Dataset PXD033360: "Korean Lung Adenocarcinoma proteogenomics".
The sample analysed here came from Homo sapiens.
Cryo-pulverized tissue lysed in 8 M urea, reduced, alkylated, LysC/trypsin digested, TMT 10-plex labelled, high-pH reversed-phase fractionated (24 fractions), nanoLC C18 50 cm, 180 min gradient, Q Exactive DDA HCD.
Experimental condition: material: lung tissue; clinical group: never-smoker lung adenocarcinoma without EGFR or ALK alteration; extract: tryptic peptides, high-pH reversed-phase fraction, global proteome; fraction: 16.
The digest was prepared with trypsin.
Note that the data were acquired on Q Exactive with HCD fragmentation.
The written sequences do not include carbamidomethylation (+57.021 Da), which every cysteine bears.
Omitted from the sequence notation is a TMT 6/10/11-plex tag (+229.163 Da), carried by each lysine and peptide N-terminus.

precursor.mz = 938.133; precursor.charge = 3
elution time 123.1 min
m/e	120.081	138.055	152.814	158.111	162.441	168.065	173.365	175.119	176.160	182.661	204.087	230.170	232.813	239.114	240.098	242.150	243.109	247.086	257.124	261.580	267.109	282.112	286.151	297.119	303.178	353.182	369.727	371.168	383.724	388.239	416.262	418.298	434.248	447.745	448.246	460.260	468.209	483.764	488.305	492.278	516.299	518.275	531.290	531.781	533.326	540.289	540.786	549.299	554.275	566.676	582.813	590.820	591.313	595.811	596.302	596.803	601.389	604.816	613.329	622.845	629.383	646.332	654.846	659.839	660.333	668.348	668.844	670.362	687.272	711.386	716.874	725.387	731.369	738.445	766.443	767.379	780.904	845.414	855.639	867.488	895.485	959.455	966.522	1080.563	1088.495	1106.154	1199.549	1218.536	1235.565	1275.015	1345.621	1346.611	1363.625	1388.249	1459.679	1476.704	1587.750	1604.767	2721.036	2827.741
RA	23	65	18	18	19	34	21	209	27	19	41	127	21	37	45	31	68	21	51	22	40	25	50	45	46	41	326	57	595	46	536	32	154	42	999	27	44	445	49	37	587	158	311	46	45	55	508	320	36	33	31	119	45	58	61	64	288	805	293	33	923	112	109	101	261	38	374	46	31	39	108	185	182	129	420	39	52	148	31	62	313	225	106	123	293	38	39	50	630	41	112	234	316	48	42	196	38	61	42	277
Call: GTQLHEANQQLQFENNAEDLQR
Confidence: secure, 99%
Could also be: none
Modifications: only the fixed ones; Elemental formula: C115[13C]4H187N36[15N]O42; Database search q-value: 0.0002; Source protein: Spectrin alpha chain, erythrocytic 1 (SPTA1, P02549); Position in protein: 680-701; Protein's organism: Homo sapiens; Observed mass: 2811.377 Da
Matched peaks: 448.246 is b(6)²⁺, 629.383 is b(4), 604.816 is b(9)²⁺, 1235.565 is y(10), 383.724 is b(5)²⁺, 516.299 is b(3), 416.262 is y(3), 540.786 is b(8)²⁺, 483.764 is b(7)²⁺, 766.443 is b(5), 668.844 is b(10)²⁺, 1363.625 is y(11), 895.485 is b(6), 531.290 is y(4), 1088.495 is y(9), 601.389 is a(4), 660.333 is y(5), 1346.611 is y(11)-NH3, 959.455 is y(8), 175.119 is y(1), 1476.704 is y(12), 725.387 is b(11)²⁺, 731.369 is y(6), 845.414 is y(7), 738.445 is a(5), 230.170 is whole tag, 1080.563 is b(8), 1345.621 is y(11)-H2O, 716.874 is b(11)-NH3²⁺, 966.522 is b(7), 659.839 is b(10)-H2O²⁺, 243.109 is int NQ, 596.803 is b(9)-NH3²⁺ 13C, 867.488 is a(6), 596.302 is b(9)-NH3²⁺, 1604.767 is y(13), 595.811 is b(9)-H2O²⁺, 371.168 is int NQQ, 780.904 is b(12)-NH3²⁺, 257.124 is int QQ, 1218.536 is y(10)-NH3, 286.151 is y(2)-NH3, 488.305 is a(3), 531.781 is b(8)-H2O²⁺, 388.239 is b(2), 303.178 is y(2), 1459.679 is y(12)-NH3, 267.109 is int HE, 1587.750 is y(13)-NH3, 239.114 is int HE-CO, 242.150 is int QL, 120.081 is imm F